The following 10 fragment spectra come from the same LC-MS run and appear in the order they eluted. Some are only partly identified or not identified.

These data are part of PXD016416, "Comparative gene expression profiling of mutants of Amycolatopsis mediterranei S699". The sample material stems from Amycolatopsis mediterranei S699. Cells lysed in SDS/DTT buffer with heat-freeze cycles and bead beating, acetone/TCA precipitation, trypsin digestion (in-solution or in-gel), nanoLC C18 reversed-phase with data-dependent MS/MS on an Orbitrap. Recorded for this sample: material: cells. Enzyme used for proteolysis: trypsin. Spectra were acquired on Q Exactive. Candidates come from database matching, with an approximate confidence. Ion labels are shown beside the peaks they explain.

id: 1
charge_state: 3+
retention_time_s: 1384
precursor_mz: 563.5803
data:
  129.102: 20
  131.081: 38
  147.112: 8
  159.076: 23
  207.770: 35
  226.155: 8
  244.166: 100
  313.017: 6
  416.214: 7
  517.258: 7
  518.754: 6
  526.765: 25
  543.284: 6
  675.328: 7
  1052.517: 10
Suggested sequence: unassigned

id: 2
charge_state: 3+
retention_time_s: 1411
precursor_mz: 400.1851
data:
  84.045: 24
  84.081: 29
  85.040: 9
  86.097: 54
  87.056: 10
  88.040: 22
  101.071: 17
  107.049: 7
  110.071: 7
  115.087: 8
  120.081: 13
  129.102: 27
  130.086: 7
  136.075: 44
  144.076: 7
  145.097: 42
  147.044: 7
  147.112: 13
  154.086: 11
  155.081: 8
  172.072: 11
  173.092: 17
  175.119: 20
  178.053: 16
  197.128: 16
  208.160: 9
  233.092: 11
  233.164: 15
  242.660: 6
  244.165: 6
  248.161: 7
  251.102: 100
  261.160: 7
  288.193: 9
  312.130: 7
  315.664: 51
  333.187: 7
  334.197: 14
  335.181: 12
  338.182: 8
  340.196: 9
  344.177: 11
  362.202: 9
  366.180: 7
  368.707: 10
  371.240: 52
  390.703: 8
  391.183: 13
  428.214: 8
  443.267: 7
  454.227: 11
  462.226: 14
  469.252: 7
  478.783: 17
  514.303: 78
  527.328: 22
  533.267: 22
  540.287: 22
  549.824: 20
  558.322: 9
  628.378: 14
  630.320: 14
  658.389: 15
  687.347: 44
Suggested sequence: unidentified

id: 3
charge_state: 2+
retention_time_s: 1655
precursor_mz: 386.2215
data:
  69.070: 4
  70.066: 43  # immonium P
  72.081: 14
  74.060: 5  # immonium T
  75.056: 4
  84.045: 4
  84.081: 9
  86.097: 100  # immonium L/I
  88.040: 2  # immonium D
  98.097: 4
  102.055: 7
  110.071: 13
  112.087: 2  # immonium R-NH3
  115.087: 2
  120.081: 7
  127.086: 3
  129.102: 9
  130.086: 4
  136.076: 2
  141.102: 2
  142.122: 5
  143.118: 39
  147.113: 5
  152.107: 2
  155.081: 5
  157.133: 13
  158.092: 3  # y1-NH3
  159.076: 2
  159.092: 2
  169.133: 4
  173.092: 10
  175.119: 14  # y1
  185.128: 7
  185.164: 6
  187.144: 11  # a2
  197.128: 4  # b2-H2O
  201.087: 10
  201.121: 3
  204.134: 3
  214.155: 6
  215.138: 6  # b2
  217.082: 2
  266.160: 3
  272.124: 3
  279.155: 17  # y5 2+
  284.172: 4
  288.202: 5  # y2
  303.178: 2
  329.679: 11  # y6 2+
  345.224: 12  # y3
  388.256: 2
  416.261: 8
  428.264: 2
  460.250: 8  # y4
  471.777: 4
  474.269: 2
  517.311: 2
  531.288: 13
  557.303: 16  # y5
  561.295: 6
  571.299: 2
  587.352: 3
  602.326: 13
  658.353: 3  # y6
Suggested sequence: LTPDGIR (0.95)

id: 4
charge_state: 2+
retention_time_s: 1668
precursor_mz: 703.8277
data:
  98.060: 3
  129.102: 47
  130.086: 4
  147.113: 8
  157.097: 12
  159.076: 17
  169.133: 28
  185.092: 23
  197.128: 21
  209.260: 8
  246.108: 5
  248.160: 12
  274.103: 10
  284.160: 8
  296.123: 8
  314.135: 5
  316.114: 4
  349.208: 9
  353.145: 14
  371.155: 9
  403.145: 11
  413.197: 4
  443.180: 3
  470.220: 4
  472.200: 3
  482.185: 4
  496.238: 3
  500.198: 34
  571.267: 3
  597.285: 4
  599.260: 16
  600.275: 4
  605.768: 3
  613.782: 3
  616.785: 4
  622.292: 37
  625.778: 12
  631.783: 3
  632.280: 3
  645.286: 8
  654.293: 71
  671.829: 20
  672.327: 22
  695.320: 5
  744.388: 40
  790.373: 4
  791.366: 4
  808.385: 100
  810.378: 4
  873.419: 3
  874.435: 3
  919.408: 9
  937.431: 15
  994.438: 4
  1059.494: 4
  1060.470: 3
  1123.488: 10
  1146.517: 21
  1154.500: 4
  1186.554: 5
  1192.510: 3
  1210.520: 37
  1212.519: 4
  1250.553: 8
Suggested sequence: no peptide assigned

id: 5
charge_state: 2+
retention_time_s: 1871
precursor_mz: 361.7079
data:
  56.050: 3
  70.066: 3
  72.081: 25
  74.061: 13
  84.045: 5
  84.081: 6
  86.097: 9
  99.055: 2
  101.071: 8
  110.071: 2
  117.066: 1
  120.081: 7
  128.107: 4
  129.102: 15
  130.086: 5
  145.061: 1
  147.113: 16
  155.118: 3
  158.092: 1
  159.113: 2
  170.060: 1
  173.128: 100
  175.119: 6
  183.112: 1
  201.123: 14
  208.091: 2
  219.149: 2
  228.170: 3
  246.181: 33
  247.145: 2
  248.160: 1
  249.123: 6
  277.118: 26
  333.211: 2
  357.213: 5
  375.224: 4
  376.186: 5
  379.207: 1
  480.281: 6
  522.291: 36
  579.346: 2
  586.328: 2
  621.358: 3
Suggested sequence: no confident match

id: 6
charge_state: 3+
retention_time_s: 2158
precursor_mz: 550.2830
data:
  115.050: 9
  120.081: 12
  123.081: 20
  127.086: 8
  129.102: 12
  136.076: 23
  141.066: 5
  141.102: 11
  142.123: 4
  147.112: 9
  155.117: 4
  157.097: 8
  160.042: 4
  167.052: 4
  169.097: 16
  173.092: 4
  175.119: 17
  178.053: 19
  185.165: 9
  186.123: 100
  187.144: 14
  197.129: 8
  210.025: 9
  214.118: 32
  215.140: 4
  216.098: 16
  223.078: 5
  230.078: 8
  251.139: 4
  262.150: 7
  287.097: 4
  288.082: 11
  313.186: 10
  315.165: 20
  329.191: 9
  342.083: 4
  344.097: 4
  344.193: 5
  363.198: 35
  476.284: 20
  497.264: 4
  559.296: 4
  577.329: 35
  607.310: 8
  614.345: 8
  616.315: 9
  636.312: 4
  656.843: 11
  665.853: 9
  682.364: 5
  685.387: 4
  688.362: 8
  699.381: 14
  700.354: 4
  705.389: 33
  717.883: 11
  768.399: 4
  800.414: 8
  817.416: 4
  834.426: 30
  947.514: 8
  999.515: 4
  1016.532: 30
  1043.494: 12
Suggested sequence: unidentified

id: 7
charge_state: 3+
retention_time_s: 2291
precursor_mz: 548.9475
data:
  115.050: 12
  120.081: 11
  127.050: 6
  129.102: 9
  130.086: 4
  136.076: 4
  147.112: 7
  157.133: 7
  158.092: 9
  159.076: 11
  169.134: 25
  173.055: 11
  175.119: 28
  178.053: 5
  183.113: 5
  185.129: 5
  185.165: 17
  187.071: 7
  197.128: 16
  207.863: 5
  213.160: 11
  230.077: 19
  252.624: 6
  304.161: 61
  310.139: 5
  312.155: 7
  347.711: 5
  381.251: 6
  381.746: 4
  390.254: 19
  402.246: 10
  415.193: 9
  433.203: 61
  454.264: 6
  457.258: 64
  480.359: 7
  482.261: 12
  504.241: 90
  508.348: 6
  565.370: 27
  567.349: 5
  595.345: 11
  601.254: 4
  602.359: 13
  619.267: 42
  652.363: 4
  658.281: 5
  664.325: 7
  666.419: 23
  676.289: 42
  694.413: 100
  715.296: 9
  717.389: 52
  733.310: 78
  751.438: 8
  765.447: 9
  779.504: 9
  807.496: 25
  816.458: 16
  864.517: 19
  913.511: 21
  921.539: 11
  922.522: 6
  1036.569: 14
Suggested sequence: unknown
Part of the spectrum fits: LAPVDSLGAVR (2+, m/z 549.32): y1 (175.119), b2 (185.129), b4 (381.251), y4 (402.246), y6 (602.359), y7 (717.389), y8 (816.458), y9 (913.511)

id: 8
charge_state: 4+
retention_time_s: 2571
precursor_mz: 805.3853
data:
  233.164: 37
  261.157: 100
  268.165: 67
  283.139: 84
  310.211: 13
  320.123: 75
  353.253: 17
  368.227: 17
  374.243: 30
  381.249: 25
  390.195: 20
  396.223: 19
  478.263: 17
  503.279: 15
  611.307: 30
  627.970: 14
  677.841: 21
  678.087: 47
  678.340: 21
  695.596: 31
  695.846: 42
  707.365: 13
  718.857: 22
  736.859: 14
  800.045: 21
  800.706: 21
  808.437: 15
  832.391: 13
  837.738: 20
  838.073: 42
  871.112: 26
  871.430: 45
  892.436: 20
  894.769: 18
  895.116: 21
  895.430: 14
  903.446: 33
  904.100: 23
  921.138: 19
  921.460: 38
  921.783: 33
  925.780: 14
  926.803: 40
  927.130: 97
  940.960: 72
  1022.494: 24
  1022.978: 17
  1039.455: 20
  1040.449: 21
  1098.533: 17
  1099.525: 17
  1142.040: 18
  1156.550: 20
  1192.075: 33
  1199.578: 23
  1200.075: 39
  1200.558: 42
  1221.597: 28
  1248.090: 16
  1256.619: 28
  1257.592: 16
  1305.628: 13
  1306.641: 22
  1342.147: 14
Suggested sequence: none found

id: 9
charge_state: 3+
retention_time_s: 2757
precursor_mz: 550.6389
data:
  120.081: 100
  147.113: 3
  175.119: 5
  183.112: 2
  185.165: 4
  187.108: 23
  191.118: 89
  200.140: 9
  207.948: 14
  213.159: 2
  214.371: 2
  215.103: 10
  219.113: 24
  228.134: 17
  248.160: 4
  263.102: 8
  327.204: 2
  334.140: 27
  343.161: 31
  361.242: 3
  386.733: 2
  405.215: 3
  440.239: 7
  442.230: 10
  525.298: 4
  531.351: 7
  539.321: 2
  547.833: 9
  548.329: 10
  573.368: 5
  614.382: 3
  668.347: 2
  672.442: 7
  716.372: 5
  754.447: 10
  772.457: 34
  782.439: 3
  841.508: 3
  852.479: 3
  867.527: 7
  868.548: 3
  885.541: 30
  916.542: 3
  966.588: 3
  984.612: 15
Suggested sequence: no reliable match

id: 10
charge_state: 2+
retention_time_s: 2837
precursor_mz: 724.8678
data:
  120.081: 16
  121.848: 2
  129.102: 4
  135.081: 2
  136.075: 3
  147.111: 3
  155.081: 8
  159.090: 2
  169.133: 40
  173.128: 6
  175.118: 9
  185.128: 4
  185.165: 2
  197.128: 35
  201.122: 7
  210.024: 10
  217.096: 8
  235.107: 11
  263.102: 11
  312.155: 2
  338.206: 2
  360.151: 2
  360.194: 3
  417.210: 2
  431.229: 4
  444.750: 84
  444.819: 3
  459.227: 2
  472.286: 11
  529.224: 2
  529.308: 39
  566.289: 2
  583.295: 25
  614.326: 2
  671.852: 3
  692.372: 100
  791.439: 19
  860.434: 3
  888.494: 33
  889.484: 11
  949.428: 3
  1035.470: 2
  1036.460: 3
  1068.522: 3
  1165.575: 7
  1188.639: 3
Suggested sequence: not identified